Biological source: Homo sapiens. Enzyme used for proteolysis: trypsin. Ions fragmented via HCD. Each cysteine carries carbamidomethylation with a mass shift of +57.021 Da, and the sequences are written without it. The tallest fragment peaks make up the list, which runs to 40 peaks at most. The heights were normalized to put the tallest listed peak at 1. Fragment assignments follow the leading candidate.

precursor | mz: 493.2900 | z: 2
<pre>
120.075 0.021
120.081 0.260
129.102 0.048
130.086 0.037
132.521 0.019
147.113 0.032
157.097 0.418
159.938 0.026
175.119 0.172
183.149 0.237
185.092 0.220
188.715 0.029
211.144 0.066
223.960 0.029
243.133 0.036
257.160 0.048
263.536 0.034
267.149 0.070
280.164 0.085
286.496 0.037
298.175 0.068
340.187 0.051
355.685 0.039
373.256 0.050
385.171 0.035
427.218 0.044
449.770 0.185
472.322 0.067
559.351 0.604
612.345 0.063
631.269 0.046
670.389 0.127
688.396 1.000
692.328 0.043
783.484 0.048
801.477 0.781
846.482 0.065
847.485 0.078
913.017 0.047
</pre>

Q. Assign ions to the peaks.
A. 157.097 is a2+; 175.119 is y1+; 183.149 is internal PL-CO; 185.092 is b2+; 211.144 is internal PL; 243.133 is internal LQ(+0.98); 257.160 is y2-NH3+; 280.164 is b3-H2O+; 298.175 is b3+; 340.187 is internal PLQ(+0.98); 373.256 is y3+; 427.218 is b4+; 449.770 is y8++; 472.322 is y4+; 559.351 is y5+; 670.389 is y6-H2O+; 688.396 is y6+; 801.477 is y7+

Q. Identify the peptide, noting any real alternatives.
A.
1. SPLQ(+0.98)SVVVR (confidence 0.90)

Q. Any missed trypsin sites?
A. No, none.

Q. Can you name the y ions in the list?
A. y1, y3, y4, y5, y6, y7 and y8.

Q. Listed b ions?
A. b2, b3 and b4.